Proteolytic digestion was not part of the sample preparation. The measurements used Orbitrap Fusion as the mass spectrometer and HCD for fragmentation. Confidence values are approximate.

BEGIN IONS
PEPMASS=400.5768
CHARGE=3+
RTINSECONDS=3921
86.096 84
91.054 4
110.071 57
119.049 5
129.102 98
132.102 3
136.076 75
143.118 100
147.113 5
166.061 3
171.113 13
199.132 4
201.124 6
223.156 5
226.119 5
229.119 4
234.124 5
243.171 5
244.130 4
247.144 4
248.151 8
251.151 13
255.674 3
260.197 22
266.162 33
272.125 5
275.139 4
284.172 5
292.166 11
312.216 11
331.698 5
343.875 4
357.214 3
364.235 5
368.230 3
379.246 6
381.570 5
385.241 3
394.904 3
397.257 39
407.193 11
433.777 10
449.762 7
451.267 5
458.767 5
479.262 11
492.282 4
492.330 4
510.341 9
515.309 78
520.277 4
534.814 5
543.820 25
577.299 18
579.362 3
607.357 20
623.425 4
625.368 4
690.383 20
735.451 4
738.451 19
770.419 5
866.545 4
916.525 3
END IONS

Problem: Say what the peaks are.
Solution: [(132.102, "y(1) +I"), (260.197, "y(2) +K"), (397.257, "y(3) +H"), (199.132, "y(3) 2+"), (510.341, "y(4) +L"), (255.674, "y(4) 2+"), (623.425, "y(5) +L"), (312.216, "y(5) 2+"), (738.451, "y(6) +D"), (866.545, "y(7) +K"), (433.777, "y(7) 2+"), (515.309, "y(8) 2+ +Y"), (343.875, "y(8) 3+"), (381.570, "y(9) 3+ +L"), (171.113, "b(2) +GL"), (577.299, "b(5) +YKD"), (690.383, "b(6) +L"), (534.814, "b(9) 2+ +LHK"), (243.171, "y(2)-NH3"), (379.246, "y(3)-H2O"), (492.330, "y(4)-H2O"), (143.118, "a(2)"), (394.904, "prec-NH3 3+"), (201.124, "int DL-CO"), (223.156, "int LH-CO"), (229.119, "int DL"), (244.130, "int KD"), (251.151, "int LH"), (266.162, "int HK"), (292.166, "int YK"), (357.214, "int KDL"), (364.235, "int LLH"), (407.193, "int YKD"), (479.262, "int DLLH"), (520.277, "int LYKD"), (86.096, "imm. L/I"), (110.071, "imm. H"), (136.076, "imm. Y")]

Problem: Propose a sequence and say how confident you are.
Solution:
* GLYKDLLHKI | secure